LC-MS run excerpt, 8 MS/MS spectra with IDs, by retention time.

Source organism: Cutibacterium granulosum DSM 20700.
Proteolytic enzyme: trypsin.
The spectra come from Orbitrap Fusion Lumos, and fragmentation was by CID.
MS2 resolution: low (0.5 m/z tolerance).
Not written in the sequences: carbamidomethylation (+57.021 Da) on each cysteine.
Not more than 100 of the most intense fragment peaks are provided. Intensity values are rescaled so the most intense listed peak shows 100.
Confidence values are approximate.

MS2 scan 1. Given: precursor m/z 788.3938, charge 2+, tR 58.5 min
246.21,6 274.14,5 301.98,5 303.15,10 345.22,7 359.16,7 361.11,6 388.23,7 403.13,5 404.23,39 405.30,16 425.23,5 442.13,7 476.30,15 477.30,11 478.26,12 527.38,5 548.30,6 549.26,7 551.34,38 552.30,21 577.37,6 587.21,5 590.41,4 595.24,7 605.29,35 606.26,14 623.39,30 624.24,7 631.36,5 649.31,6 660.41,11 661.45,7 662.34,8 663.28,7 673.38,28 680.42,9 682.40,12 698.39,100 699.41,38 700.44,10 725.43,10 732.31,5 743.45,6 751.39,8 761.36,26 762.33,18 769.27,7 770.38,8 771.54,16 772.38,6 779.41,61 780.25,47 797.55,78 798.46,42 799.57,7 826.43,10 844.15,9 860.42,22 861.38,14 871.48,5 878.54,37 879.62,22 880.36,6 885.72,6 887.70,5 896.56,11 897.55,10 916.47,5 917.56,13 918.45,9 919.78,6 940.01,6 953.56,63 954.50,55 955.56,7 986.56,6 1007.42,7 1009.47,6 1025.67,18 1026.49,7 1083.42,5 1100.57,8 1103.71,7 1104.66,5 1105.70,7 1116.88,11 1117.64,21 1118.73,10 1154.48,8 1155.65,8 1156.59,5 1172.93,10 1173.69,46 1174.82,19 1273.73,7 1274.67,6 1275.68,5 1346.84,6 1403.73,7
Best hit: TEATGYGVVFFTQR - 0.99
Assigned peaks: a3 = 274.14; y2 = 303.15; b4 = 403.13; y3 = 404.23; y4 = 551.34; a6 = 595.24; b6-H2O = 605.29; b6-H2O 13C = 606.26; b6 = 623.39; b6 13C = 624.24; b7-H2O = 662.34; y12^2 = 673.38; b7 or y5-H2O = 680.42; y5 = 698.39; y5 13C = 699.41; a8 = 751.39; b8-H2O = 761.36; y6 = 797.55; y6 13C = 798.46; b9-H2O = 860.42; b9-H2O 13C = 861.38; b9 = 878.54; b9 13C = 879.62; y7 = 896.56; y8 = 953.56; b10 = 1025.67; b10 13C = 1026.49; y10 = 1173.69; y10 13C = 1174.82; b12 = 1273.73

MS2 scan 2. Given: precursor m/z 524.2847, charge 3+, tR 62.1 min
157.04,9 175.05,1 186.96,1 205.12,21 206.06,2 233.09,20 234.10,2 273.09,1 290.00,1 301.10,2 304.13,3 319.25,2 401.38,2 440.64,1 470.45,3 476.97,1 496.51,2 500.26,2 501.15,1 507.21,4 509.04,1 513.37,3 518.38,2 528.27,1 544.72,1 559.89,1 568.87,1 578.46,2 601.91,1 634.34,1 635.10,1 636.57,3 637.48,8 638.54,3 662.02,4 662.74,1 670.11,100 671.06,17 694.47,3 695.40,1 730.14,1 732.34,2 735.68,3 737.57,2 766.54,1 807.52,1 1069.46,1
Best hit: TMALELFKPFVM[+15.9949]K - 0.90
Assigned peaks: a2 = 205.12; b2 = 233.09; b3 = 304.13; y5^2 = 319.25; b9-H2O^2 = 507.21; y8^2 = 513.37; y5 = 637.48; y5 13C = 638.54; y11^2 = 670.11; y12^2 = 735.68

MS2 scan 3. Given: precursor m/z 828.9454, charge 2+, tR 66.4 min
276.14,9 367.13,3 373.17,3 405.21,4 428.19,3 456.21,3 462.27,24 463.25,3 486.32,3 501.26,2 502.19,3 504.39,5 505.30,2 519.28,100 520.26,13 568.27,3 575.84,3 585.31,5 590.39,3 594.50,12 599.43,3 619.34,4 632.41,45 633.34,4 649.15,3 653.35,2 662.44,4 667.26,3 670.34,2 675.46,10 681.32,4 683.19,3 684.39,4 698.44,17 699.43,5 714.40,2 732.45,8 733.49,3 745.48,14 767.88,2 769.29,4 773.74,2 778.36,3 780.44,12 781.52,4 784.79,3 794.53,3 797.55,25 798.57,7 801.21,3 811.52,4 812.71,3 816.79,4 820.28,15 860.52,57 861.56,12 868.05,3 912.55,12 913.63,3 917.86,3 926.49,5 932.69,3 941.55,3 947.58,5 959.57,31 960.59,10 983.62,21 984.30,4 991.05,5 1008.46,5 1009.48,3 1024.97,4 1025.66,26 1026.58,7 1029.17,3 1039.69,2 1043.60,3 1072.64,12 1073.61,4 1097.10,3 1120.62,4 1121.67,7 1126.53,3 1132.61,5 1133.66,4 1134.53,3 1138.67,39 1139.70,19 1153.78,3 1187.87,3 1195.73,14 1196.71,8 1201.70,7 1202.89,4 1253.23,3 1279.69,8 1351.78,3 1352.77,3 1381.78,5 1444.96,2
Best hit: IVNEELVDILGGETR - 0.99
Assigned peaks: y2 = 276.14; y3 = 405.21; b4 = 456.21; y4 = 462.27; y4 13C = 463.25; y5-H2O = 501.26; y5 = 519.28; y5 13C = 520.26; b5-NH3 = 568.27; b5 = 585.31; y6 = 632.41; y6 13C = 633.34; a6 = 670.34; b6-NH3 = 681.32; b6 = 698.44; b6 13C = 699.43; y7 = 745.48; b7-NH3 = 780.44; b7-NH3 13C = 781.52; b7 = 797.55; b7 13C = 798.57; precursor-H2O^2 = 820.28; y8 = 860.52; y8 13C = 861.56; b8 = 912.55; b8 13C = 913.63; y9-H2O = 941.55; y9 = 959.57; y9 13C = 960.59; b9 = 1025.66; b9 13C = 1026.58; y10 = 1072.64; y10 13C = 1073.61; b10-H2O = 1120.62; b10-NH3 = 1121.67; b10 = 1138.67; b10 13C = 1139.70; b11 = 1195.73; b11 13C = 1196.71; y11 = 1201.70; y11 13C = 1202.89; b13 = 1381.78

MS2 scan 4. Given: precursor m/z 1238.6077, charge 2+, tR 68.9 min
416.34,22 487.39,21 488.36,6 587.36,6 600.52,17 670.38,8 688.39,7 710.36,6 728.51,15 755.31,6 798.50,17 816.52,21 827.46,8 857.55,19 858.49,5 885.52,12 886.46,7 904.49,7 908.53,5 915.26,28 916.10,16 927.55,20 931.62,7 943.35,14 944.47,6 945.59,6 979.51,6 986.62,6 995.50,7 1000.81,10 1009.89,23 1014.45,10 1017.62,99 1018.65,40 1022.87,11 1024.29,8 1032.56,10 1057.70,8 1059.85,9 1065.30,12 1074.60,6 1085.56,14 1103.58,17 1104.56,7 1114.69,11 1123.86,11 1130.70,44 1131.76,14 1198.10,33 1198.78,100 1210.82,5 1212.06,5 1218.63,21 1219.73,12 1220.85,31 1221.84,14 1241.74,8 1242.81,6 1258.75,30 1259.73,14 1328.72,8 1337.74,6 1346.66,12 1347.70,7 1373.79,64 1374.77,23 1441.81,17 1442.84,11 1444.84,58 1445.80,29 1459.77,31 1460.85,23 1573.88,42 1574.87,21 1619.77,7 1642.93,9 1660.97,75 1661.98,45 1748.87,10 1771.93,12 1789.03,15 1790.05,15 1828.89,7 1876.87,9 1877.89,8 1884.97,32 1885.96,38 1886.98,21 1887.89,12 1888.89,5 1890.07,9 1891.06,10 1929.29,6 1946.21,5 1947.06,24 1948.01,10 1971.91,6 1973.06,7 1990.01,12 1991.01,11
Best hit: VMVEAGTQSEADQICEQLAGIVK - 0.99
Assigned peaks: y4 = 416.34; y5 = 487.39; y5 13C = 488.36; b6 = 587.36; y6 = 600.52; b7-H2O = 670.38; b7 = 688.39; y7 = 728.51; b8-H2O = 798.50; b8 = 816.52; y8 = 857.55; y8 13C = 858.49; b9-H2O = 885.52; y17^2 = 945.59; b10-H2O = 1014.45; y9 = 1017.62; y9 13C = 1018.65; b10 = 1032.56; b11-H2O = 1085.56; b11 = 1103.58; b11 13C = 1104.56; y21^2 = 1123.86; y10 = 1130.70; y10 13C = 1131.76; b12 = 1218.63; b12 13C = 1219.73; y11-NH3 = 1241.74; y11-NH3 13C = 1242.81; y11 = 1258.75; y11 13C = 1259.73; b13-H2O = 1328.72; b13 = 1346.66; b13 13C = 1347.70; y12 = 1373.79; y12 13C = 1374.77; b14-H2O = 1441.81; b14-H2O 13C = 1442.84; y13 = 1444.84; y13 13C = 1445.80; b14 = 1459.77; b14 13C = 1460.85; y14 = 1573.88; y14 13C = 1574.87; b15 = 1619.77; y15-H2O = 1642.93; y15 = 1660.97; y15 13C = 1661.98; b16 = 1748.87; y16-NH3 = 1771.93; y16 = 1789.03; y16 13C = 1790.05; b17 = 1876.87; b17 13C = 1877.89; y17 = 1890.07; y17 13C = 1891.06; y18 = 1947.06; y18 13C = 1948.01; b18-H2O = 1971.91; b18 = 1990.01; b18 13C = 1991.01

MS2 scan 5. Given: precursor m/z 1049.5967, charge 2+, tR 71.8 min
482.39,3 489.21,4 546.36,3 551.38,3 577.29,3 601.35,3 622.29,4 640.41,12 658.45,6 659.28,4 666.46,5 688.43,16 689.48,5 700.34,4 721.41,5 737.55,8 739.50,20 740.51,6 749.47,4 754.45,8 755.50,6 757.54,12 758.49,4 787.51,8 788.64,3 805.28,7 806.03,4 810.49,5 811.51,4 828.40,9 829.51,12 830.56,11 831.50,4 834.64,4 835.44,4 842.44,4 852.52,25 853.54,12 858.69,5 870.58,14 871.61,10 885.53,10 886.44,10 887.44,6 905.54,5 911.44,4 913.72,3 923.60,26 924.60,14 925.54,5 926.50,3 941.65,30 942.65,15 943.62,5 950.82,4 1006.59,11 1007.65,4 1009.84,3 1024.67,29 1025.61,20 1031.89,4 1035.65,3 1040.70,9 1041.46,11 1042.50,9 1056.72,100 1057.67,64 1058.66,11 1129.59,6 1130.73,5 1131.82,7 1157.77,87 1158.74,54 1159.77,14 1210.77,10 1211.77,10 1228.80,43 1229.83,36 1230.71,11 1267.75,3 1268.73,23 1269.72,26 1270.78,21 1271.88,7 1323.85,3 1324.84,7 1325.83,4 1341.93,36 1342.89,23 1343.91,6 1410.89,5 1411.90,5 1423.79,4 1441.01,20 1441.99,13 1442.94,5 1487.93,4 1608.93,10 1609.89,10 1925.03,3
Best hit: TLAADSVVLATPTAVSAELLR - 0.99
Assigned peaks: y5 = 601.35; b7-H2O = 640.41; b7 = 658.45; y6 = 688.43; y6 13C = 689.48; b8-H2O = 739.50; b8 = 757.54; b8 13C = 758.49; y7 = 787.51; y7 13C = 788.64; b9-H2O = 852.52; b9-H2O 13C = 853.54; y8 = 858.69; b9 = 870.58; a10 = 913.72; b10-H2O = 923.60; b10-H2O 13C = 924.60; b10 = 941.65; b11-H2O = 1024.67; b11-H2O 13C = 1025.61; precursor-H2O^2 = 1040.70; y10 = 1056.72; y10 13C = 1057.67; y11 = 1157.77; y11 13C = 1158.74; y12-H2O = 1210.77; y12-NH3 = 1211.77; y12 = 1228.80; y12 13C = 1229.83; y13-H2O = 1323.85; y13-NH3 = 1324.84; y13-NH3 13C = 1325.83; y13 = 1341.93; y13 13C = 1342.89; b15 = 1410.89; b15 13C = 1411.90; y14 = 1441.01; y14 13C = 1441.99

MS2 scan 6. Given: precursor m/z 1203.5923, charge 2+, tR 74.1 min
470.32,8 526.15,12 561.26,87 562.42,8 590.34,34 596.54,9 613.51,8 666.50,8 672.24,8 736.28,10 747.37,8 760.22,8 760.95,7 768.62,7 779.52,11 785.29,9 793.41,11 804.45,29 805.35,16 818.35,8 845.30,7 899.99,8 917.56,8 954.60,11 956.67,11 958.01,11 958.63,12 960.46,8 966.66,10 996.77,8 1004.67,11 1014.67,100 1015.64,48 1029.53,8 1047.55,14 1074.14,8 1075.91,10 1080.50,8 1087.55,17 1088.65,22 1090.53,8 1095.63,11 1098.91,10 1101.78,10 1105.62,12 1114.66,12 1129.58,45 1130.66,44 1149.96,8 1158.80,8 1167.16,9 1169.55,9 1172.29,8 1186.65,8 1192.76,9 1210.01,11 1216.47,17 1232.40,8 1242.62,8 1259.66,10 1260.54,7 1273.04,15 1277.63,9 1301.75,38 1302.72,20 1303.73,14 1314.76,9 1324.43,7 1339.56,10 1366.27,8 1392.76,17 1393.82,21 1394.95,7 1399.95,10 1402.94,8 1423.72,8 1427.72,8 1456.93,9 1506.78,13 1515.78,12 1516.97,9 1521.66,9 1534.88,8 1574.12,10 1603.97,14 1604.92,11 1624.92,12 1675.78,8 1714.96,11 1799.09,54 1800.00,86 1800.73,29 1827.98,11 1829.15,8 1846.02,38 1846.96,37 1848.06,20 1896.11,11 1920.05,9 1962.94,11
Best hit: TVIMYPEGTITADPLGWPMTGR - 0.90
Assigned peaks: y5 = 561.26; y5 13C = 562.42; b5-H2O = 590.34; y6 = 747.37; y7 = 804.45; y7 13C = 805.35; y17^2 = 899.99; y8 = 917.56; y9 = 1014.67; y9 13C = 1015.64; b10-H2O = 1087.55; b10 = 1105.62; y10 = 1129.58; b12-H2O = 1259.66; b12-H2O 13C = 1260.54; b12 = 1277.63; y12 = 1301.75; y12 13C = 1302.72; b13 = 1392.76; y14 = 1515.78; y14 13C = 1516.97; y17 = 1799.09; b17-H2O = 1827.98; b17-H2O 13C = 1829.15; b17 = 1846.02; b17 13C = 1846.96

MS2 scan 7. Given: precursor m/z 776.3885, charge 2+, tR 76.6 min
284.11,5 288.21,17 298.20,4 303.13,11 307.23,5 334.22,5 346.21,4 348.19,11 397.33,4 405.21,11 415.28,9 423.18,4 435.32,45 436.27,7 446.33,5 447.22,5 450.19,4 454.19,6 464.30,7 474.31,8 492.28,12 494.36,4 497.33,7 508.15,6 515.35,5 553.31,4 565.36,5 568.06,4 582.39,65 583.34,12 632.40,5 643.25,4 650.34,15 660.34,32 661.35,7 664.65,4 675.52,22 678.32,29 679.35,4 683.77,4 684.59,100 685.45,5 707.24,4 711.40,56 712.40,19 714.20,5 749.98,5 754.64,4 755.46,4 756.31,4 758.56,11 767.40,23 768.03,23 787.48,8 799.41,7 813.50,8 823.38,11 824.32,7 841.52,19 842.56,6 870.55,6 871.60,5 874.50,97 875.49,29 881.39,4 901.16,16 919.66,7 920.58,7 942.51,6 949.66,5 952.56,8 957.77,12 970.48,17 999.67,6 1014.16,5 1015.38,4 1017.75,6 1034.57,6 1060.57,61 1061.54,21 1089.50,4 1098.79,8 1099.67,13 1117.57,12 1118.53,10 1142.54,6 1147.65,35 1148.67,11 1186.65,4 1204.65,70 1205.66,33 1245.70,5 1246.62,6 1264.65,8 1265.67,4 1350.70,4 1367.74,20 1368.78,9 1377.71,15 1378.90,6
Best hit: ALYGSWYEFFLR - 0.99
Assigned peaks: y2 = 288.21; b3 = 348.19; b4 = 405.21; y3 = 435.32; y3 13C = 436.27; a5 = 464.30; b5-H2O = 474.31; b5 = 492.28; y4 = 582.39; y4 13C = 583.34; a6 = 650.34; b6-H2O = 660.34; b6-H2O 13C = 661.35; y10-H2O^2 = 675.52; b6 = 678.32; b6 13C = 679.35; y10^2 = 684.59; y5 = 711.40; y5 13C = 712.40; precursor-H2O^2 = 767.40; b7-H2O = 823.38; b7-H2O 13C = 824.32; b7 = 841.52; b7 13C = 842.56; y6 = 874.50; y6 13C = 875.49; a8 = 942.51; b8-H2O = 952.56; b8 = 970.48; y7 = 1060.57; y7 13C = 1061.54; b9 = 1117.57; b9 13C = 1118.53; y8 = 1147.65; y8 13C = 1148.67; y9-H2O = 1186.65; y9 = 1204.65; y9 13C = 1205.66; b10-H2O = 1246.62; b10 = 1264.65; b10 13C = 1265.67; y10-NH3 = 1350.70; y10 = 1367.74; y10 13C = 1368.78; b11 = 1377.71; b11 13C = 1378.90

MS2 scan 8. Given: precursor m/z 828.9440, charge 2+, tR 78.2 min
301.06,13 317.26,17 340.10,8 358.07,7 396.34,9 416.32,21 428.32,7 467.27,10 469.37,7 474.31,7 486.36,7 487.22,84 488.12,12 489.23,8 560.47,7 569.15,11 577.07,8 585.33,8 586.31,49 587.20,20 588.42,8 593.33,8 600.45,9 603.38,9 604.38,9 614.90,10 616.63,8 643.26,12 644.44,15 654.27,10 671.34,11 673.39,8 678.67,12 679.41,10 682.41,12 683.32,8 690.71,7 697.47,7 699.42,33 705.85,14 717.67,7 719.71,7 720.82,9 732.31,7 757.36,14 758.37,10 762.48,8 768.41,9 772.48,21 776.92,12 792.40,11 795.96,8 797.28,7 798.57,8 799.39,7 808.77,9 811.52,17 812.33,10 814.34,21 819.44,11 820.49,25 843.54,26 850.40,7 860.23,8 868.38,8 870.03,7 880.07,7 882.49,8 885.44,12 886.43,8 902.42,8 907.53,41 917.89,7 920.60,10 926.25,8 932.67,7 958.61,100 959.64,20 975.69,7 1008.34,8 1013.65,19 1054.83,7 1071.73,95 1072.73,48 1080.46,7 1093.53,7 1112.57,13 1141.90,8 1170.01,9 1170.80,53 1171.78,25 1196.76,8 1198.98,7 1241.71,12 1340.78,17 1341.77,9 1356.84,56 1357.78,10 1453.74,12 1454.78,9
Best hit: NWWVIDAQDIVLGK - 0.99
Assigned peaks: b2 = 301.06; y3 = 317.26; y4 = 416.32; b3-H2O = 469.37; b3 = 487.22; b3 13C = 488.12; b4 = 586.31; b4 13C = 587.20; y6 = 644.44; a5 = 671.34; b5-NH3 = 682.41; b5 = 699.42; y7 = 772.48; b6-NH3 = 797.28; b6 = 814.34; y8 = 843.54; b7-NH3 = 868.38; b7 = 885.44; b7 13C = 886.43; y9 = 958.61; y9 13C = 959.64; b8 = 1013.65; y10 = 1071.73; y10 13C = 1072.73; y11 = 1170.80; y11 13C = 1171.78; b10 = 1241.71; b11 = 1340.78; b11 13C = 1341.77; y12 = 1356.84; y12 13C = 1357.78; b12 = 1453.74; b12 13C = 1454.78